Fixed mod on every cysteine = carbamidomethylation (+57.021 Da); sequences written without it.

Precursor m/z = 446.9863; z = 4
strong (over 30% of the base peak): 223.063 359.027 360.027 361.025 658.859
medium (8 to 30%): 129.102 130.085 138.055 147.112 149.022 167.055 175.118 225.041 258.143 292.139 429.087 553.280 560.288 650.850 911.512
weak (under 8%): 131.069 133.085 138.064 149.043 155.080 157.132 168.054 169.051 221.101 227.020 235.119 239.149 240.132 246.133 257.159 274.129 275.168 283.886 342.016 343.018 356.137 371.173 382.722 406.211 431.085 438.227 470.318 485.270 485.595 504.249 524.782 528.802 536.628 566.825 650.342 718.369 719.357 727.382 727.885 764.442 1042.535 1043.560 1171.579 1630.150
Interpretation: IAM[Oxidation]HPSRPNVLFMQK
Reliability: 99%
Modified residues: oxidation on M3
Theoretical neutral mass: 1783.9226 Da
Error: -3.6 ppm
Bond coverage: 8 of 14
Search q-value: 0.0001
Protein match: Exo-alpha-sialidase (NITMOv2_0447, A0A0K2G7E8)
Location: 242-256
Species: Nitrospira moscoviensis
Order taken from the database: I1-M3, P5-S6, R7-V10
Annotation:
- 147.11: y1
- 275.17: y2
- 406.21: y3
- 553.28: y4
- 566.83: y9^2
- 658.86: y11^2
- 727.38: y12^2
- 485.27: y12^3
- 235.12: b4^2
- 560.29: b10^2
- 129.10: y1-H2O
- 130.09: y1-NH3
- 257.16: y2-H2O
- 258.14: y2-NH3
- 650.34: y11-NH3^2
- 157.13: a2
- 727.89: y12^2 13C

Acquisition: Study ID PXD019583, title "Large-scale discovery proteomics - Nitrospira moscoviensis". The sample comes from Nitrospira moscoviensis. Proteins were digested with trypsin. Spectrometer: Q Exactive.